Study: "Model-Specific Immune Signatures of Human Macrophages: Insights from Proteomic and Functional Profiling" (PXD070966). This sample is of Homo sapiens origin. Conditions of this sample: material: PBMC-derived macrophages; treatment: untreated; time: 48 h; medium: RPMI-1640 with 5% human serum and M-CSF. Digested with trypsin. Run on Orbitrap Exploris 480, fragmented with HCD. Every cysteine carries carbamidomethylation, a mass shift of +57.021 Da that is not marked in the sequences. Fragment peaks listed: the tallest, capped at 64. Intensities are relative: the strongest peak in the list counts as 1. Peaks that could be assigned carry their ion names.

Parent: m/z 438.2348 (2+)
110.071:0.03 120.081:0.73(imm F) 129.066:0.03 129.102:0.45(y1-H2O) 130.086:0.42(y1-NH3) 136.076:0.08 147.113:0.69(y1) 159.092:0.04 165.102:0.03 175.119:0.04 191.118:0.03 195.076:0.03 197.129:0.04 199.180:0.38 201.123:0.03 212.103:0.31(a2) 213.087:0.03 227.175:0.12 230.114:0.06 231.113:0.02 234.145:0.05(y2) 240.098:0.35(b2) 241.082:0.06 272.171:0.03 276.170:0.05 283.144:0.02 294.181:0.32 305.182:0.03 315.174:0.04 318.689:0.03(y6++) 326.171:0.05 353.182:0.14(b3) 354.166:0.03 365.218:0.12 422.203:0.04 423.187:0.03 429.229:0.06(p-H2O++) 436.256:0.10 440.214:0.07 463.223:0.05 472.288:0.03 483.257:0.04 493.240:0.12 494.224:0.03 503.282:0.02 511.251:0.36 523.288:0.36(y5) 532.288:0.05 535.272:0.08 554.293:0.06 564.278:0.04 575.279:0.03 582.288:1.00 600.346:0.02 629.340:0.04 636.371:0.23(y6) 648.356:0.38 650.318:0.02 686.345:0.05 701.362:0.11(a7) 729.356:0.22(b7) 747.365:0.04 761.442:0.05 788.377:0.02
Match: [Gln->pyro-Glu]-QQLAAFSK
Assignment confidence: 80%
Neutral mass: 874.455 Da